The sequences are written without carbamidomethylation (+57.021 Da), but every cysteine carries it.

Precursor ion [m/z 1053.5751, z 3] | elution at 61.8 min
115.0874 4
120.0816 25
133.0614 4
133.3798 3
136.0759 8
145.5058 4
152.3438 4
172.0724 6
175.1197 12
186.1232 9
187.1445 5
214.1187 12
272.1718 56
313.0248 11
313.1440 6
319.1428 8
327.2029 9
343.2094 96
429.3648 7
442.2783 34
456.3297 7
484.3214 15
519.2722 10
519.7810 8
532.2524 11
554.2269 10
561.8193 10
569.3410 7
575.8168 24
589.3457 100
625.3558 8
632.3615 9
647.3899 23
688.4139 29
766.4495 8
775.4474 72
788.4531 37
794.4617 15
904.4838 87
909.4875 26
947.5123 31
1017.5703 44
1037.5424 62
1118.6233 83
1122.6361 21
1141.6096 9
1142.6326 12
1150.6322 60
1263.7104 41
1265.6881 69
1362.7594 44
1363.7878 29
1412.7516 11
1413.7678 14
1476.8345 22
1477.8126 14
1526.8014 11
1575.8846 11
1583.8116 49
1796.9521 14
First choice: TRIIYFDQILVNVGNFFTLESVFVAPR [confident]
Modifications: none | Molecular formula: C150H228N36O39 | Theoretical neutral mass: 3157.6964 Da | Precursor error: +2.2 ppm | Intensity explained: 88% | Bond coverage: 24 of 26 | Protein: Cerebellin-4 (CBLN4, Q9NTU7) | Residues: 90-116 | Residues the ladder does not order: T1-I3
Interpreted peaks: Imm-F = 120.0816; Imm-Y = 136.0759; internal GN = 172.0724; y1 = 175.1197; b3^2 = 186.1232; internal VN = 214.1187; y2 = 272.1718; internal GNF = 319.1428; internal LVN = 327.2029; y3 = 343.2094; y4 = 442.2783; a4 = 456.3297; b4 = 484.3214; b8^2 = 519.2722; internal YFDQ = 554.2269; b9^2 = 575.8168; y5 = 589.3457; b10^2 = 632.3615; b5 = 647.3899; y6 = 688.4139; y7 = 775.4474; b13^2 = 788.4531; b6 = 794.4617; y8 = 904.4838; b7 = 909.4875; b16^2 = 947.5123; y9 = 1017.5703; b8 = 1037.5424; y10 = 1118.6233; a9 = 1122.6361; b9 = 1150.6322; b10 = 1263.7104; y11 = 1265.6881; b11 = 1362.7594; y12 = 1412.7516; b12 = 1476.8345; y13 = 1526.8014; b13 = 1575.8846; y14 = 1583.8116; y16 = 1796.9521

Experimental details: In terms of species, the sample is from Homo sapiens. Proteolysis: trypsin. Fragmentation method: HCD.